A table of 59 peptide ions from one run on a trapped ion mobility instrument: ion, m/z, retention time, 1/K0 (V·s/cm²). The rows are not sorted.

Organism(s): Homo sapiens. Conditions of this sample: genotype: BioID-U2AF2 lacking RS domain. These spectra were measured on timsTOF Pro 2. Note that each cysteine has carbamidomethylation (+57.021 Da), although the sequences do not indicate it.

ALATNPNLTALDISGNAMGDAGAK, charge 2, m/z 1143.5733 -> 1/K0 1.246, RT 81.1 min
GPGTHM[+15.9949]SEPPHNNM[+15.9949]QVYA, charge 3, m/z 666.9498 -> 1/K0 0.875, RT 28.8 min
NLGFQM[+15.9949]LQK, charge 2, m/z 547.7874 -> 1/K0 0.897, RT 51.9 min
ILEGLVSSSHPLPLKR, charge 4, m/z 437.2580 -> 1/K0 0.797, RT 61.8 min
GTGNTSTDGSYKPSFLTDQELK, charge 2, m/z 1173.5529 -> 1/K0 1.249, RT 60.1 min
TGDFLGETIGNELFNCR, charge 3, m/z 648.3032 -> 1/K0 0.880, RT 89.9 min
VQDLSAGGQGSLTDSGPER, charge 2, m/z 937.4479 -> 1/K0 1.122, RT 47.5 min
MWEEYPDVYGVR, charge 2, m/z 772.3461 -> 1/K0 0.998, RT 71.1 min
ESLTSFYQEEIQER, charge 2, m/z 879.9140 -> 1/K0 1.092, RT 71.8 min
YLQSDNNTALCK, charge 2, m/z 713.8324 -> 1/K0 1.008, RT 36.7 min
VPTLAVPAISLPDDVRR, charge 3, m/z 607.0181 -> 1/K0 0.941, RT 80.1 min
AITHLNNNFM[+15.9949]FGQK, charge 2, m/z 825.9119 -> 1/K0 1.092, RT 53.4 min
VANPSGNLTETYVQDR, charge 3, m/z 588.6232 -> 1/K0 0.876, RT 53.8 min
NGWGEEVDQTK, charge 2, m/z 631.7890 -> 1/K0 0.951, RT 39.9 min
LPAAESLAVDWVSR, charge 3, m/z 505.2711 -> 1/K0 0.814, RT 80.9 min
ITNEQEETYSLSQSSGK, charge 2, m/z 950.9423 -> 1/K0 1.139, RT 42.5 min
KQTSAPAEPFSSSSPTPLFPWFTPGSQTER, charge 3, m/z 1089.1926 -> 1/K0 1.058, RT 91.1 min
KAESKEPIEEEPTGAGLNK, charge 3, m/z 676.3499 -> 1/K0 0.900, RT 34.3 min
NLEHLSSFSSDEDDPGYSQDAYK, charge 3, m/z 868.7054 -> 1/K0 0.998, RT 59.2 min
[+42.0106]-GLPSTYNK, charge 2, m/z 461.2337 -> 1/K0 0.816, RT 35.0 min
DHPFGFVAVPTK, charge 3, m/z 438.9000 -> 1/K0 0.814, RT 63.3 min
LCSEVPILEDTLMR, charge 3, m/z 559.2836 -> 1/K0 0.894, RT 87.0 min
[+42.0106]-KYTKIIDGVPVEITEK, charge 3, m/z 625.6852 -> 1/K0 1.006, RT 63.8 min
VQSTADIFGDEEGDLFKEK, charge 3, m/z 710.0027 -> 1/K0 0.960, RT 74.7 min
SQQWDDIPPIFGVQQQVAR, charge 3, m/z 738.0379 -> 1/K0 0.905, RT 88.8 min
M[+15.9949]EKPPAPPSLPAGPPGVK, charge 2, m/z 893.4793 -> 1/K0 1.126, RT 56.5 min
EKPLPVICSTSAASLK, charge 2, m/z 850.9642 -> 1/K0 1.130, RT 56.6 min
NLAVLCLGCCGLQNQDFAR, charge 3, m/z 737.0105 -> 1/K0 0.975, RT 82.3 min
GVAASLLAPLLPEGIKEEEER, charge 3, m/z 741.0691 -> 1/K0 0.939, RT 88.1 min
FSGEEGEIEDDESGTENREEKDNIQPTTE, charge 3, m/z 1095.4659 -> 1/K0 1.062, RT 52.0 min
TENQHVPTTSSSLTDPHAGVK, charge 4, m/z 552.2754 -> 1/K0 0.898, RT 37.7 min
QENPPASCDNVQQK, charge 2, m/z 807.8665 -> 1/K0 1.050, RT 27.6 min
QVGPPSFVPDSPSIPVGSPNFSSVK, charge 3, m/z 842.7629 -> 1/K0 0.960, RT 85.6 min
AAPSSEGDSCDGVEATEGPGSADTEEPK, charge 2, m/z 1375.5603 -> 1/K0 1.328, RT 44.1 min
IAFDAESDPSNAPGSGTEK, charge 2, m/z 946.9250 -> 1/K0 1.132, RT 50.1 min
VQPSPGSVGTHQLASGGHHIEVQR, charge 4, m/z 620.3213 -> 1/K0 0.958, RT 39.2 min
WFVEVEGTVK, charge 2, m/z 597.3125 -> 1/K0 0.920, RT 68.5 min
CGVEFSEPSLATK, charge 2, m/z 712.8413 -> 1/K0 0.998, RT 59.8 min
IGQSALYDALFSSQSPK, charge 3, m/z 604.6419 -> 1/K0 0.912, RT 80.5 min
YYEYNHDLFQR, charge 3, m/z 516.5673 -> 1/K0 0.837, RT 53.7 min
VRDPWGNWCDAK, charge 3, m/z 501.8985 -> 1/K0 0.801, RT 55.2 min
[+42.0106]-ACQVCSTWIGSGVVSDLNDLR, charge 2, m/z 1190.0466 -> 1/K0 1.244, RT 57.1 min
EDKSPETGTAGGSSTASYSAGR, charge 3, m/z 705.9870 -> 1/K0 0.898, RT 28.1 min
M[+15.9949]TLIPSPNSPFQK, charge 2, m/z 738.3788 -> 1/K0 1.015, RT 65.8 min
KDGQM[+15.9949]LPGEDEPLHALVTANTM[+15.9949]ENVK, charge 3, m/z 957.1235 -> 1/K0 1.080, RT 63.8 min
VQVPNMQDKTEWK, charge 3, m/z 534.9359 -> 1/K0 0.838, RT 51.7 min
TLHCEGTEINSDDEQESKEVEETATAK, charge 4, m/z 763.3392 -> 1/K0 1.008, RT 47.8 min
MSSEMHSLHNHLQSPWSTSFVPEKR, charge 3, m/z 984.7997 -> 1/K0 1.121, RT 57.5 min
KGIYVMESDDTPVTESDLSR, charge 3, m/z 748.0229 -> 1/K0 0.946, RT 62.2 min
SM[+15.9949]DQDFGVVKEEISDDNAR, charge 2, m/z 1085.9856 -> 1/K0 1.207, RT 58.0 min
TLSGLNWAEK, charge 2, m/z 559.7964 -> 1/K0 0.932, RT 36.8 min
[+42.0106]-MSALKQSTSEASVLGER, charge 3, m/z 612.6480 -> 1/K0 0.923, RT 62.8 min
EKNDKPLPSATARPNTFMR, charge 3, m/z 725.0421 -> 1/K0 1.011, RT 40.3 min
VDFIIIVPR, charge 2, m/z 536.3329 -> 1/K0 0.882, RT 84.0 min
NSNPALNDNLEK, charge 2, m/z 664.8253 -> 1/K0 0.974, RT 38.6 min
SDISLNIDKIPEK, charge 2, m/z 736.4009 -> 1/K0 1.061, RT 59.5 min
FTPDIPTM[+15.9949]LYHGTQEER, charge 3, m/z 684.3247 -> 1/K0 0.912, RT 63.4 min
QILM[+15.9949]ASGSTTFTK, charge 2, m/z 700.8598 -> 1/K0 1.010, RT 51.0 min
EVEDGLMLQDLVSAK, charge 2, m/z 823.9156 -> 1/K0 1.081, RT 83.2 min